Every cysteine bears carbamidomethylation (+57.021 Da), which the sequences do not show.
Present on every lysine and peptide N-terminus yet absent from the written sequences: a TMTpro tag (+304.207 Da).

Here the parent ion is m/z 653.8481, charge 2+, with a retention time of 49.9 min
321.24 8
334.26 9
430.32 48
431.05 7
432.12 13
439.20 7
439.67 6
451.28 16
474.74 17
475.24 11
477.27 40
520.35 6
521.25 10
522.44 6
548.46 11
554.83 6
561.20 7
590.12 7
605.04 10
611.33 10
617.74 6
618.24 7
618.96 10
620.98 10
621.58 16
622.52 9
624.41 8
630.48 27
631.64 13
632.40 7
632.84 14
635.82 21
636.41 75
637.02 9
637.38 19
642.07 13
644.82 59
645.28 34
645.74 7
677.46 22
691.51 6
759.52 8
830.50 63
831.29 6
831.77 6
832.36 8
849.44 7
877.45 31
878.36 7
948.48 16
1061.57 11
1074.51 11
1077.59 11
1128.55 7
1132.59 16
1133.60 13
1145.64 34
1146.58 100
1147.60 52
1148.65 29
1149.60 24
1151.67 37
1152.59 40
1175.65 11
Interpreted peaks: [(334.26, "a1"), (430.32, "y4"), (477.27, "b2"), (520.35, "a3"), (548.46, "b3"), (630.48, "y6"), (631.64, "y6 isotope"), (644.82, "parent-H2O^2+"), (677.46, "b4"), (759.52, "y7"), (830.50, "y8"), (849.44, "a6"), (877.45, "b6"), (878.36, "b6 isotope"), (948.48, "b7"), (1061.57, "b8"), (1132.59, "b9"), (1133.60, "b9 isotope")]
Putative peptide: GDAEAEALAR (99%)
Modified residues: only the fixed ones
Molecular formula: C48[13C]7H92N14[15N]2O20
Calculated monoisotopic mass: 1305.6849 Da
Matched intensity: 34%
Bond coverage: 7 of 9
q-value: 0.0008
Protein: Solute carrier family 12 member 9 (SLC12A9, Q9BXP2)
Protein positions: 826-835
Taxon: Homo sapiens
Order not shown by the fragments: G1-D2, A5-E6

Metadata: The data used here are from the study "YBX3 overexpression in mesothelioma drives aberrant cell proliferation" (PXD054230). The origin of the sample is Homo sapiens. The enzyme used for digestion was trypsin. Acquisition: CID on Orbitrap Fusion Lumos. MS2 resolution: low (0.5 m/z tolerance).